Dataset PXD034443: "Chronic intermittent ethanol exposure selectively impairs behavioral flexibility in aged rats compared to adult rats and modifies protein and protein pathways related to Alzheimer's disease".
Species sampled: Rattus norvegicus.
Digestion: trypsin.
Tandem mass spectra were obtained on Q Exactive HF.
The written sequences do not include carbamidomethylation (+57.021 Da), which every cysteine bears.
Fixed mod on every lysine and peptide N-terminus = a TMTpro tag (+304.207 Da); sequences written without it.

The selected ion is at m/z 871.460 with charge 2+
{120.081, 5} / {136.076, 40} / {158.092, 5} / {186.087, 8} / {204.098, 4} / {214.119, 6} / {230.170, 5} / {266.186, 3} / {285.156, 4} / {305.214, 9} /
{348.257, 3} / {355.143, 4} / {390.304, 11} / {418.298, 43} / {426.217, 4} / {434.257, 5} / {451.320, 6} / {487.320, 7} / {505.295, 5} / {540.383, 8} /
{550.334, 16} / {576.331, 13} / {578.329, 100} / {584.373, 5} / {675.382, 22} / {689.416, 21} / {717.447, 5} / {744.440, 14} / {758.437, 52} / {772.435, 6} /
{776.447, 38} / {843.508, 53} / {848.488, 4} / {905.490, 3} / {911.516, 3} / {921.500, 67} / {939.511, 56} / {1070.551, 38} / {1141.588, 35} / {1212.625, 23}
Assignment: EAALSYMAAIVNAN
How sure: 99%
Modifications: only the fixed ones; Cleavages seen: 10 of 13; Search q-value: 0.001; Peptide ends: one end was not made by the enzyme; Residues whose order the peaks leave open: I10-N12, A13-N14
Explained peaks: {"Y immonium": 136.076, "y2-H2O": 186.087, "y2": 204.098, "int(VN)": 214.119, "int(VNA)": 285.156, "whole tag": 305.214, "b1": 434.257, "b2": 505.295, "b3": 576.331, "b4": 689.416, "b5-H2O": 758.437, "b5": 776.447, "a6": 911.516, "b6-H2O": 921.500, "b6": 939.511, "b7": 1070.551, "b8": 1141.588, "b9": 1212.625}